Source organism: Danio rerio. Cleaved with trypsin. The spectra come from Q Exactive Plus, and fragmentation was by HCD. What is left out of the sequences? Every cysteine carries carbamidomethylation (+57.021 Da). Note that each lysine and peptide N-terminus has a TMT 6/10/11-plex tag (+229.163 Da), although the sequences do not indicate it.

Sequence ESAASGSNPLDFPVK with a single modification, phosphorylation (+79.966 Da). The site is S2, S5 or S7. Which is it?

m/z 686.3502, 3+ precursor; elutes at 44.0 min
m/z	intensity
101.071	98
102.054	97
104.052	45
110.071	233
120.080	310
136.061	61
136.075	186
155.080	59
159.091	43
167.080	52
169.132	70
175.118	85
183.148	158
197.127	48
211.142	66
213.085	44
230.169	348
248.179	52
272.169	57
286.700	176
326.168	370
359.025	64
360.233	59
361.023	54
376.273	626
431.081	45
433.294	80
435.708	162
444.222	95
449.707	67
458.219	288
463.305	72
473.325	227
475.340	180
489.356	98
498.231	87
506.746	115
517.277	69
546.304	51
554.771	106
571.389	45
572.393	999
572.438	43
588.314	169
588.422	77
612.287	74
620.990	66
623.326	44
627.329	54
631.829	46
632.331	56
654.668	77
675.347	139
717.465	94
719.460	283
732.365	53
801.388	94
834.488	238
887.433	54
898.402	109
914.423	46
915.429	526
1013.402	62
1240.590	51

The signal assigned to b5 at 675.347 and b6 at 732.365 is compatible with S7 and not with S5. Modification at S7 explains b3 at 517.277, b4 at 588.314 and b5 at 675.347; modification at S2 does not. The modification is placed on S7, which gives ESAASGS(+79.97)NPLDFPVK.

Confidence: confident
Peaks accounted for: 572.39 is y3, 376.27 is y1, 915.43 is b8-H3PO4, 326.17 is int. PLD, 230.17 is intact tag, 120.08 is imm(F), 719.46 is y4, 834.49 is y5, 475.34 is y2, 286.70 is y3^2+, 588.31 is b4, 183.15 is int. PL-CO, 675.35 is b5, 102.05 is imm(E), 801.39 is b7-H3PO4, 169.13 is int. PV-CO, 517.28 is b3, 211.14 is int. PL, 1013.40 is b8, 360.23 is y4^2+, 732.37 is b6, 1240.59 is b11-H3PO4, 197.13 is int. PV